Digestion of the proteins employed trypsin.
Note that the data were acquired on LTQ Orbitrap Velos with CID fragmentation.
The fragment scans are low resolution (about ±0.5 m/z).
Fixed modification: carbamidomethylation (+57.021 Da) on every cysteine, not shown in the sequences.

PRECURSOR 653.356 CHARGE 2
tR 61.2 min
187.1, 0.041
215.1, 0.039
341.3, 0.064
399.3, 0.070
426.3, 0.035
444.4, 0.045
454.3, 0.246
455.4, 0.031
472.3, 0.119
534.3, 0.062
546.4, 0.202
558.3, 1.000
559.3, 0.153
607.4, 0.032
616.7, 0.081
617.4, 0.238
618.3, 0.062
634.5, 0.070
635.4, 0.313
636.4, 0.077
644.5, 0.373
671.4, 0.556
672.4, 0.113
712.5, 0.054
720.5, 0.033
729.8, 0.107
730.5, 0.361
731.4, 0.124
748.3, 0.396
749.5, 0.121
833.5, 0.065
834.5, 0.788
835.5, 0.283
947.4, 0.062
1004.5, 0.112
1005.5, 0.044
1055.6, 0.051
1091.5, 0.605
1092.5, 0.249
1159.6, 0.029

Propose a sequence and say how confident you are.
#1 TISGLYIPENAK: confident

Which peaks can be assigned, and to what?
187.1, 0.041 a2
215.1, 0.039 b2
341.3, 0.064 b4-H2O
399.3, 0.070 unknown
426.3, 0.035 unknown
444.4, 0.045 unknown
454.3, 0.246 b5-H2O
455.4, 0.031 b5-H2O isotope
472.3, 0.119 b5
534.3, 0.062 unknown
546.4, 0.202 y10(2+)
558.3, 1.000 y5
559.3, 0.153 y5 isotope
607.4, 0.032 a6
616.7, 0.081 unknown
617.4, 0.238 b6-H2O
618.3, 0.062 b6-H2O isotope
634.5, 0.070 unknown
635.4, 0.313 b6
636.4, 0.077 b6 isotope
644.5, 0.373 p-H2O(2+)
671.4, 0.556 y6
672.4, 0.113 y6 isotope
712.5, 0.054 unknown
720.5, 0.033 a7
729.8, 0.107 unknown
730.5, 0.361 b7-H2O
731.4, 0.124 b7-H2O isotope
748.3, 0.396 b7
749.5, 0.121 b7 isotope
833.5, 0.065 unknown
834.5, 0.788 y7
835.5, 0.283 y7 isotope
947.4, 0.062 y8
1004.5, 0.112 y9
1005.5, 0.044 y9 isotope
1055.6, 0.051 unknown
1091.5, 0.605 y10
1092.5, 0.249 y10 isotope
1159.6, 0.029 b11

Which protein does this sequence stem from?
Co-chaperonin GroES (groES, O51683), residues 22 to 33.